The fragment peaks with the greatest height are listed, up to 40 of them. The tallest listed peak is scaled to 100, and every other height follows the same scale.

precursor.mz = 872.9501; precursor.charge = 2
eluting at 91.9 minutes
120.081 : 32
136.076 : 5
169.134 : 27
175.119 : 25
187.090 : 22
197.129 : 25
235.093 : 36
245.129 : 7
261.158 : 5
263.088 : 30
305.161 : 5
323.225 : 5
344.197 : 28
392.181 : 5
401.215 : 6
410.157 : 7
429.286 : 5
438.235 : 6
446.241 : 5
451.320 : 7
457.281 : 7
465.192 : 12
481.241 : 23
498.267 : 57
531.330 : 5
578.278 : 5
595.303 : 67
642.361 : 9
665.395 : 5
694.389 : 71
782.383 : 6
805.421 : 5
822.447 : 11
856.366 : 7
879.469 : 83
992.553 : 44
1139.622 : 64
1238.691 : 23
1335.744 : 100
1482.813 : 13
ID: MMFPVFLGQPVPPER
Match probability: 99%
PTMs: none
Formula: C82H125N19O19S2
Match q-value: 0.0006
Protein match: glutathione transferase (Gstt3, A0A8I6GKZ0)
Measured neutral mass: 1743.886 Da
Order not shown by the fragments: P10-V11, P13-E14
Fragment matches:
| m/z | ion |
|---|---|
| 175.12 | y1 |
| 401.22 | y3 |
| 498.27 | y4 |
| 694.39 | y6 |
| 822.45 | y7 |
| 879.47 | y8 |
| 992.55 | y9 |
| 1139.62 | y10 |
| 1238.69 | y11 |
| 1335.74 | y12 |
| 1482.81 | y13 |
| 263.09 | b2 |
| 410.16 | b3 |
| 481.24 | y4-NH3 |
| 805.42 | y7-NH3 |
| 235.09 | a2 |
| 169.13 | internal PV-CO |
| 197.13 | internal PV |
| 245.13 | internal FP |
| 261.16 | internal FL |
| 344.20 | internal FPV |
| 446.24 | internal FLGQ |
| 457.28 | internal PVFL |
| 642.36 | internal PVFLGQ |
| 120.08 | F immonium |

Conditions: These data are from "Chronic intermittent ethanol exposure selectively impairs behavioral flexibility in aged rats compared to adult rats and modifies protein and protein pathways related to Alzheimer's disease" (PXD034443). The origin of the sample is Rattus norvegicus. Experimental condition: material: hippocampus; time: young adult (8 weeks old at start); tmt mix: ethanol gavage and water gavage rats; fraction: 13. Proteins were subjected to digestion with trypsin. Instrument = Q Exactive HF.